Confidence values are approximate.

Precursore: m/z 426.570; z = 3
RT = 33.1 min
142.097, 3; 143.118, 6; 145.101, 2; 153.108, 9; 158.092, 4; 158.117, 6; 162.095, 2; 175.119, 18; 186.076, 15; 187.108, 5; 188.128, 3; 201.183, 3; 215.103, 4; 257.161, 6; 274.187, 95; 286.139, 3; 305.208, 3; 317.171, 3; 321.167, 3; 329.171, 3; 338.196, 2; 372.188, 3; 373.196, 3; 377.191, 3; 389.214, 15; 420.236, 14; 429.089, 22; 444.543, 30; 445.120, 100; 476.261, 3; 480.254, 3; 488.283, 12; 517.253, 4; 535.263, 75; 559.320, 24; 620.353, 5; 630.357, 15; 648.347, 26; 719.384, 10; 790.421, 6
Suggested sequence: [+304.2054]-N[+0.9840]DLAAVDVR (0.99)
PTMs: an iTRAQ 8-plex tag on the N-terminus and deamidation on N1
Formula: C47[13C]7H92N15[15N]O19
Explained intensity: 61%
Bond coverage: 8 of 8
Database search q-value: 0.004
Neutral mass: 1276.688 Da
Residues whose order the peaks leave open: none
Ions assigned: y1-NH3 at 158.092, y1 at 175.119, internal VD-CO at 187.108, internal VD at 215.103, y2-NH3 at 257.161, y2 at 274.187, internal AVD at 286.139, intact tag at 305.208, y3-NH3 at 372.188, y3 at 389.214, b1 at 420.236, y4 at 488.283, b2-H2O at 517.253, b2 at 535.263, y5 at 559.320, a3 at 620.353, y6 at 630.357, b3 at 648.347, b4 at 719.384, b5 at 790.421

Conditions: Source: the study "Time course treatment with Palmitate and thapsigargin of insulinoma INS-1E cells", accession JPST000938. Taxon: Rattus rattus. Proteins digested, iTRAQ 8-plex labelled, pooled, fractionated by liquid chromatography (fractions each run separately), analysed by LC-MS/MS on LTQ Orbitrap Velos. The digest was prepared with trypsin. Mass spectrometer: LTQ Orbitrap Velos. Fragmentation method: HCD.